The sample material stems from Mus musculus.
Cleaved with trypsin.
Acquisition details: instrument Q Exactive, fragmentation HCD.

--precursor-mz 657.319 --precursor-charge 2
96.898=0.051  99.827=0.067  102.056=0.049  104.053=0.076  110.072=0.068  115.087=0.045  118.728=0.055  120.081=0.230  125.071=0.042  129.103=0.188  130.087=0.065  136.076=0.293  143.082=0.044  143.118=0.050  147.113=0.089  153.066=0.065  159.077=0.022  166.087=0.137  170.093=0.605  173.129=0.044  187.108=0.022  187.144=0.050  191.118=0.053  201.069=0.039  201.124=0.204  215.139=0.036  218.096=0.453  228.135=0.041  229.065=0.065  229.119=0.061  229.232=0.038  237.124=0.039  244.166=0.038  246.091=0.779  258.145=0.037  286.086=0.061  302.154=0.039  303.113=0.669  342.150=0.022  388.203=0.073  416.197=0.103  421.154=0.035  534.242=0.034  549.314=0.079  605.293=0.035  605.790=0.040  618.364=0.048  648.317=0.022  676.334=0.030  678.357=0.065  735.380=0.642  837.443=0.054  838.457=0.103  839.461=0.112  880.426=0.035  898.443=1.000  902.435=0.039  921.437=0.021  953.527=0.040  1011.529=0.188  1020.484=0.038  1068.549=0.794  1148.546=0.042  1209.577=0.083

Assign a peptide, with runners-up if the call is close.
NMGLYGERVGAF
P(correct): 99%

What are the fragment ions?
[(102.056, "immonium E"), (104.053, "immonium M"), (120.081, "immonium F"), (136.076, "immonium Y"), (166.087, "y1"), (218.096, "a2"), (228.135, "int. VGA"), (229.065, "b2-NH3"), (237.124, "y2"), (246.091, "b2"), (286.086, "b3-NH3"), (302.154, "int. MGL"), (303.113, "b3"), (388.203, "a4"), (416.197, "b4"), (549.314, "y5"), (648.317, "p-H2O++"), (678.357, "y6"), (735.380, "y7"), (880.426, "y8-H2O"), (898.443, "y8"), (1011.529, "y9"), (1068.549, "y10"), (1148.546, "b11")]

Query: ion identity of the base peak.
The ion at m/z 898.443 is y8, corresponding to the last 8 residues (YGERVGAF), charge 1+.

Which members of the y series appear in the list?
y1, y2, y5, y6, y7, y8, y9 and y10.

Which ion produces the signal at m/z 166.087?
The annotation at m/z 166.087 is y1, which stands for the last residue (F), charge 1+.

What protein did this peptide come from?
Aspartate aminotransferase, mitochondrial (Got2, P05202), residues 280 to 291.